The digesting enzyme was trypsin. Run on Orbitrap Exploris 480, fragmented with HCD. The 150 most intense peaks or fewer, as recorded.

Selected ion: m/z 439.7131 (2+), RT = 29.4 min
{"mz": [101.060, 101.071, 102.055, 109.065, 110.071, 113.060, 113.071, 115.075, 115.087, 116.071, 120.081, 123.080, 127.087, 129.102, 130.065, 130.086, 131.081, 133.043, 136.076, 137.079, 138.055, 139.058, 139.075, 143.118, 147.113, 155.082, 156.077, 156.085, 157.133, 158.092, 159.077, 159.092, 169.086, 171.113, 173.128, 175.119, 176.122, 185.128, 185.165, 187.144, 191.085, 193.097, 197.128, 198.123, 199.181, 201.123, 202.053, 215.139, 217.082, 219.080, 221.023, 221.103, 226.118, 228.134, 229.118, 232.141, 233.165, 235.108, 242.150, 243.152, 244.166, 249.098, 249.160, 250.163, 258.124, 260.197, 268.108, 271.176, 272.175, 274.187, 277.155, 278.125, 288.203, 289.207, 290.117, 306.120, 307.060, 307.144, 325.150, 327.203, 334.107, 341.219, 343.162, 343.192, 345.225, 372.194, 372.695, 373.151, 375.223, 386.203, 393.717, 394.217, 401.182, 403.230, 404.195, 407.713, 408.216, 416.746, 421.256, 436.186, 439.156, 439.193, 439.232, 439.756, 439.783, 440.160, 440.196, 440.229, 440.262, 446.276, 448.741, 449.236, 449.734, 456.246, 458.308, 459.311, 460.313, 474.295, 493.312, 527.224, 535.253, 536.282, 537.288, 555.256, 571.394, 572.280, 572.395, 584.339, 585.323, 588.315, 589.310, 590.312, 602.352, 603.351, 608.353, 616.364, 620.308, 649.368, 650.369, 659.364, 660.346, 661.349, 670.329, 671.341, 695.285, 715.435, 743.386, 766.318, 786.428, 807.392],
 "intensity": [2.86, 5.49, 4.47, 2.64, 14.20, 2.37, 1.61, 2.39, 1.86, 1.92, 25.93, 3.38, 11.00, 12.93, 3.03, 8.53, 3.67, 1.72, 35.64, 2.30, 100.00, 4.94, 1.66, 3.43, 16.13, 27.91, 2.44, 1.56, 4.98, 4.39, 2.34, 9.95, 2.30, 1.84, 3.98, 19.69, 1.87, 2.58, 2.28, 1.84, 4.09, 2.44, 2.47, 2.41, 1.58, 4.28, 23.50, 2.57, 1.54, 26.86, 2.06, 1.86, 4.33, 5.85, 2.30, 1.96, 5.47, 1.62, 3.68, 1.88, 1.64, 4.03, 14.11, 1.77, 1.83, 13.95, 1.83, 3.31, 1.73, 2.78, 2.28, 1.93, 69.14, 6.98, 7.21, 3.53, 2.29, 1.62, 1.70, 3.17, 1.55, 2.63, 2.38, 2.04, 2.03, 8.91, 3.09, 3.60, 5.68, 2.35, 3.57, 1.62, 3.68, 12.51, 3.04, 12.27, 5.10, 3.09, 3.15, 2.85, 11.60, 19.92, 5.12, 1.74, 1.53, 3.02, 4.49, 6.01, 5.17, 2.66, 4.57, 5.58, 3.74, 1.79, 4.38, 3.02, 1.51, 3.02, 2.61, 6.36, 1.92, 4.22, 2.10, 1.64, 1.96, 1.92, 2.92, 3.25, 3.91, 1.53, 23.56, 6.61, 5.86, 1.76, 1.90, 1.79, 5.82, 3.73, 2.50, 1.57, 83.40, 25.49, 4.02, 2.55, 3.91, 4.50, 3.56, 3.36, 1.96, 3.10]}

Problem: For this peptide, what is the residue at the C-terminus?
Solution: R = arginine.

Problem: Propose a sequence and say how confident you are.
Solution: AM(+15.99)AWDLR
Confidence: almost certain, 99%
Competing matches: none

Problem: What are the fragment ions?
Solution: 660.35 [y5]; 288.20 [y2]; 155.08 [b2-CH4SO]; 219.08 [b2]; 661.35 [y5 iso1]; 589.31 [y4]; 175.12 [y1]; 403.23 [y3]; 407.71 [precursor-CH4SO++]; 159.09 [imm. W]; 372.19 [y6-CH4SO++]; 290.12 [b3]; 289.21 [y2 iso1]; 590.31 [y4 iso1]; 527.22 [b5-CH4SO]; 408.22 [precursor-CH4SO++ iso1]; 158.09 [y1-NH3]; 226.12 [b3-CH4SO]; 191.09 [a2]; 373.15 [int AWD]; 743.39 [y6-CH4SO]; 271.18 [y2-NH3]; 372.70 [y6-CH4SO++ iso1]; 404.20 [y6++]; 386.20 [y3-NH3]; 572.28 [y4-NH3]; 176.12 [y1 iso1]; 156.09 [b2-CH4SO iso1]